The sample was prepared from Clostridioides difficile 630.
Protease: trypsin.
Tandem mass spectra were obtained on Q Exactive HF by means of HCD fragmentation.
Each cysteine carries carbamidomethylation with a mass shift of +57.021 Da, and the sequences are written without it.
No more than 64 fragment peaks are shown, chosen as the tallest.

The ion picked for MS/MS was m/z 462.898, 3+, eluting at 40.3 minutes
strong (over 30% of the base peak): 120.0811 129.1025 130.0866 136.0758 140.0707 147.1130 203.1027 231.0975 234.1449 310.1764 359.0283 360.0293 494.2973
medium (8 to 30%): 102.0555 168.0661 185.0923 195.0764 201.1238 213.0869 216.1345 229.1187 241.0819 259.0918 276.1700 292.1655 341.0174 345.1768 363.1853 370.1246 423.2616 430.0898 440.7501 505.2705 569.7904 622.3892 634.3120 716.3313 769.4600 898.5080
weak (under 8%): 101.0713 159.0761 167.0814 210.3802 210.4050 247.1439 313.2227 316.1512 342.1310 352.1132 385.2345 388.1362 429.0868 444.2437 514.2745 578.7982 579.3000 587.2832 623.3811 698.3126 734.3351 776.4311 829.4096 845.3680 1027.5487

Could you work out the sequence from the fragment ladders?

The precursor appears at m/z 462.898 with charge 3+; its neutral mass is 1385.672 Da.

The y ions, taken from the C-terminus, build up from water plus a proton (19.018):
y1 147.1130: +128.0952 = K
y2 310.1764: +163.0634 = Y
y3 423.2616: +113.0852 = L/I
y4 494.2973: +71.0357 = A
y5 622.3892: +128.0919 = K
y6 769.4600: +147.0708 = F
y7 898.5080: +129.0480 = E
y8 1027.5487: +129.0407 = E
Intact peptide (MH+) less the final y ion: 359.13 = a gap (residues unknown)

What the steps support is <gap 359.13>EEFKALYK; they leave the rest open. L = Leu or Ile.

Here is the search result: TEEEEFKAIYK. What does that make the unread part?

359.13 = TEE (calculated 359.133)
Peptide mass: 1385.671 Da (calculated).

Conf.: 0.99
Peak assignments:
  129.1025 y1-H2O
  203.1027 a2
  147.1130 y1
  120.0811 F immonium
  136.0758 Y immonium
  310.1764 y2
  130.0866 y1-NH3
  231.0975 b2
  494.2973 y4
  241.0819 EE-H2O internal
  102.0555 E immonium
  259.0918 EE internal
  569.7904 y9-H2O++
  213.0869 b2-H2O
  769.4600 y6
  622.3892 y5
  634.3120 y10-H2O++
  898.5080 y7
  505.2705 y8-H2O++
  370.1246 EEE-H2O internal
  276.1700 FK internal
  423.2616 y3
  440.7501 y7-H2O++
  292.1655 y2-H2O
  1027.5487 y8
  385.2345 y6++
  579.3000 y9++ M+1
  514.2745 y8++
  388.1362 EEE internal
  313.2227 KAI internal
  578.7982 y9++
  342.1310 b3-H2O